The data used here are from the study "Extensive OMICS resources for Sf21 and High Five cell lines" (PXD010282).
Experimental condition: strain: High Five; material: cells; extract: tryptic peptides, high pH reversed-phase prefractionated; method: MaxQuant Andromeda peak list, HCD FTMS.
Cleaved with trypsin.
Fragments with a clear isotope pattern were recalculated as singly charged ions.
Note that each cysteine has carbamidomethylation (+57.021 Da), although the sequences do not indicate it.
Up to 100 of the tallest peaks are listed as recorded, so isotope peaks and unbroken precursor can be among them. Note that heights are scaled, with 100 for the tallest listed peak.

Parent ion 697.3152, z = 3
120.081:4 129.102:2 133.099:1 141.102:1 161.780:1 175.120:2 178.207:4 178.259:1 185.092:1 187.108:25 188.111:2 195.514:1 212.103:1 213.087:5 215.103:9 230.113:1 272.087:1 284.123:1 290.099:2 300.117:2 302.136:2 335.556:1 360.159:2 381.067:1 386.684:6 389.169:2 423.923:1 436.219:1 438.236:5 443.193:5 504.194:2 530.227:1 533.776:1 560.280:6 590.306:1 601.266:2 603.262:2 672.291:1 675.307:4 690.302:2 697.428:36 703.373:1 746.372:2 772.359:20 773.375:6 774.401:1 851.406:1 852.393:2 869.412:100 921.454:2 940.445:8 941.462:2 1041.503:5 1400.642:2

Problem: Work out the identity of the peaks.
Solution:
imm F	120.081
y1	175.120
int(SP)	185.092
a2	187.108
a2 iso1	188.111
int(PD)	213.087
b2	215.103
int(SSD-H2O)	272.087
b3-H2O	284.123
int(SSD)	290.099
int(SPD)	300.117
b3	302.136
int(PDF)	360.159
y6++	386.684
b4	389.169
b5	504.194
y4	560.280
b6	603.262
b7-H2O	672.291
y5	675.307
b7	690.302
y6	772.359
y7-NH3	852.393
y7	869.412
y8	940.445
y9	1041.503
y12	1400.642

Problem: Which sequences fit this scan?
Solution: DVSSDVSPDFTAPPDEQQR
Chance of being right: 99%

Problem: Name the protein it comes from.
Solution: Protein transport protein sec16 (LOC113494061, A0A7E5VI51, Trichoplusia ni), residues 772 to 790.

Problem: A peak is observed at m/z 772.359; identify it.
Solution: m/z 772.359 is y6: the last 6 residues (PDEQQR), charge 1+.